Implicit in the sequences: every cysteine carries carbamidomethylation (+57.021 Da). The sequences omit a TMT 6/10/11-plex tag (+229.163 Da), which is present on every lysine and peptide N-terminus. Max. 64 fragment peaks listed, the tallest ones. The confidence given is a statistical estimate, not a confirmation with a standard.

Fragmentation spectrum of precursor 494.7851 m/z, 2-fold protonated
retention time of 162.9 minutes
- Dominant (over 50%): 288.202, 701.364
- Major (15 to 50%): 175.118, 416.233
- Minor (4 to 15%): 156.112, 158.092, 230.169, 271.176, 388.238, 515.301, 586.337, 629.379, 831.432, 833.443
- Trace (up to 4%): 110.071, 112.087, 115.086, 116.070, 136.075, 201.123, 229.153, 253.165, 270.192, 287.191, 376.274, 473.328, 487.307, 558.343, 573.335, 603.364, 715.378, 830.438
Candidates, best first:
#1 GEVADLR (prob. 0.98)
Formula: C39[13C]4H74N11[15N]O14 | Explained intensity: 84% | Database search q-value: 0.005 | From protein: Uncharacterized protein (CHLRE_01g012800v5, A8HPD5) | Taxon: Chlamydomonas reinhardtii
Assignments: 112.087 -> R-NH3 immonium, 158.092 -> y1-NH3, 175.118 -> y1, 230.169 -> tag ion, 270.192 -> y2-H2O, 271.176 -> y2-NH3, 287.191 -> b1, 288.202 -> y2, 388.238 -> a2, 416.233 -> b2, 487.307 -> a3, 515.301 -> b3, 558.343 -> a4, 573.335 -> y5, 586.337 -> b4, 701.364 -> b5

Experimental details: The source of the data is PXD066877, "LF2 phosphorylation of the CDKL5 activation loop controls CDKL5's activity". The sample was prepared from Chlamydomonas reinhardtii. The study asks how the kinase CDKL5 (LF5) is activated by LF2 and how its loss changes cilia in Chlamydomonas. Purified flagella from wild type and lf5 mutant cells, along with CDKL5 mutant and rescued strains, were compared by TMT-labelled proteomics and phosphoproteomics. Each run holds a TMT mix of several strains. Experimental condition: method: TMT 6-plex, Q Exactive Plus. The digestion used trypsin. Fragmented using HCD.